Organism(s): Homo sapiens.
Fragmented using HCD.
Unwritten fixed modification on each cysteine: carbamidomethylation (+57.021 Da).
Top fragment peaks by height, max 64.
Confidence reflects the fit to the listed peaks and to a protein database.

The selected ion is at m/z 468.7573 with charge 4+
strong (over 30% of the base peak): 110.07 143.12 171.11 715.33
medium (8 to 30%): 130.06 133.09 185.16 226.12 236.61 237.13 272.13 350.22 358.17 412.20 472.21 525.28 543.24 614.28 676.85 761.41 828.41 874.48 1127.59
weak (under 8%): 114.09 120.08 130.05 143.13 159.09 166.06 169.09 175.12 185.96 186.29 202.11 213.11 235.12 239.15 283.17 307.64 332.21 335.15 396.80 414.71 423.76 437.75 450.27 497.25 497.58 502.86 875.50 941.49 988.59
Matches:
1. AVLVHPQWLLTAAHCR - secure
Formula: C85H134N26O20S; Source protein: Kallikrein-5 (KLK5, Q9Y337); Protein positions: 95-110; Species: Homo sapiens; Residues the ladder does not order: A1-V2, L3-V4, P6-W8
Fragment matches:
mz,ion
110.07,immonium H
143.12,a2+
159.09,immonium W
171.11,b2+
175.12,y1+
226.12,int. PQ
235.12,int. HP
236.61,y3++
237.13,int. VH
272.13,y4++
307.64,y5++
335.15,y2+
350.22,int. LVH
358.17,y6++
412.20,int. PQW
414.71,y7++
472.21,y3+
497.25,y12+++
497.58,y12+++ isotope
525.28,int. PQWL
543.24,y4+
614.28,y5+
676.85,y11++
715.33,y6+
828.41,y7+
941.49,y8+